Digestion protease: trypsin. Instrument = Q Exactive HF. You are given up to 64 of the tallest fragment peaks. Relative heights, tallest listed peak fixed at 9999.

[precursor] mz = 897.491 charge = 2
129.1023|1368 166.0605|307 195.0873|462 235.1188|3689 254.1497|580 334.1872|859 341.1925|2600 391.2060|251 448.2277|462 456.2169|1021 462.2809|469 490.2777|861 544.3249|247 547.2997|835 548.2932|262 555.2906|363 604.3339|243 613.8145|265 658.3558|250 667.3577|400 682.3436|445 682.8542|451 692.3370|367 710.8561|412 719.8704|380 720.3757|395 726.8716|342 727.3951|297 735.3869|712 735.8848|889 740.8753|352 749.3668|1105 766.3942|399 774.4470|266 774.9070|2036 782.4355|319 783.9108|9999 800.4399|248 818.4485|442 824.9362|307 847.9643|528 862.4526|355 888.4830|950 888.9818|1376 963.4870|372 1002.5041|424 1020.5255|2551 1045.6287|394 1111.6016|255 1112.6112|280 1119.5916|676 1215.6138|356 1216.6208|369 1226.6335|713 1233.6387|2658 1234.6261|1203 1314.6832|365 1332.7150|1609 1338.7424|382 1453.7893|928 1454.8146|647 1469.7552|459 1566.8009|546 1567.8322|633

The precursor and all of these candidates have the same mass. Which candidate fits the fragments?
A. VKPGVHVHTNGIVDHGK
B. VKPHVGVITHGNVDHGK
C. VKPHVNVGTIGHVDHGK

It's C: VKPHVNVGTIGHVDHGK.

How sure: 0.99
Peaks accounted for: 783.9108: y15++; 235.1188: PH internal; 1233.6387: y12+; 341.1925: y3+; 1020.5255: y10+; 774.9070: y15-H2O++; 1332.7150: y13+; 888.9818: p-NH3++; 129.1023: y1-H2O+; 749.3668: y7+; 456.2169: y4+; 888.4830: p-H2O++; 1453.7893: b14+; 735.8848: y14++ iso1; 334.1872: PHV internal; 547.2997: PHVNV internal; 735.3869: y14++; 1119.5916: y11+; 1566.8009: y15+; 847.9643: y16++; 462.2809: b4+; 195.0873: GH internal; 448.2277: PHVN internal; 1469.7552: y14+; 1002.5041: y10-H2O+; 1045.6287: b10+; 1338.7424: b13+; 963.4870: y9+; 1216.6208: y12-NH3+; 692.3370: y6+; 1314.6832: y13-H2O+; 555.2906: y5+; 1215.6138: y12-H2O+; 862.4526: y8+; 726.8716: y14-NH3++; 727.3951: b14++; 774.4470: b7+; 658.3558: b6-NH3+; 544.3249: b5-NH3+